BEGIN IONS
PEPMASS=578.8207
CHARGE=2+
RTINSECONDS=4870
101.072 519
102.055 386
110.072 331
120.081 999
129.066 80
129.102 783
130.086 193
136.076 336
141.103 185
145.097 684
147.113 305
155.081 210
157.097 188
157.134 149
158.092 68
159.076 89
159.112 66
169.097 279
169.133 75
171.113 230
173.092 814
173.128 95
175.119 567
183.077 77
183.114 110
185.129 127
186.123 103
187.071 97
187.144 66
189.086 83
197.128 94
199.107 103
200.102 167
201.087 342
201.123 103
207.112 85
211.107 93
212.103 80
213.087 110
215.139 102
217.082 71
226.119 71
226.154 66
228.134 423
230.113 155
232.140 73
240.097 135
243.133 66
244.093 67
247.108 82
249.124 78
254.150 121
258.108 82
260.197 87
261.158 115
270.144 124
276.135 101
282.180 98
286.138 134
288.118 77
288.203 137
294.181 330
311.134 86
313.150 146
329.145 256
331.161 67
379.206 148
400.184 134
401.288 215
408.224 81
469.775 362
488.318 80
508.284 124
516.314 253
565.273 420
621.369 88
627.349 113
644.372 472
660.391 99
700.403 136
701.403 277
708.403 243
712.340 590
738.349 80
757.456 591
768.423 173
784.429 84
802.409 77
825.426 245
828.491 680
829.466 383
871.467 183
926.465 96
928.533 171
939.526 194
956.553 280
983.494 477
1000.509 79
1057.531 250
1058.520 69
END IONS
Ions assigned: immonium Q (101.072); immonium E (102.055); y1-17 (158.092); a2 (173.092); y1 (175.119); b2-18 (183.077); b2 (201.087); y2 (288.203); b3-18 (311.134); b3 (329.145); b4 (400.184); y3 (401.288); y8-18^2 (469.775); y4 (516.314); y5-17 (627.349); y5 (644.372); b7-18 (738.349); y6 (757.456); y7 (828.491); y8-17 (939.526); y8 (956.553)
Best hit: AEQALQDILR (99%)
PTMs: none; Elemental formula: C49H85N15O17; Error: +1.8 ppm; Bonds covered: 8 of 9; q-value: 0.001; Protein's organism: Homo sapiens; Order not fixed by the main ion series: A1-E2

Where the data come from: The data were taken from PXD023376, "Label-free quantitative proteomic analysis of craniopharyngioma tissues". The sample was sourced from Homo sapiens. The sample: material: tumor tissue; clinical group: adamantinomatous craniopharyngioma. enzyme=trypsin. The fragmentation method was HCD, and the measurements were made on Q Exactive Plus.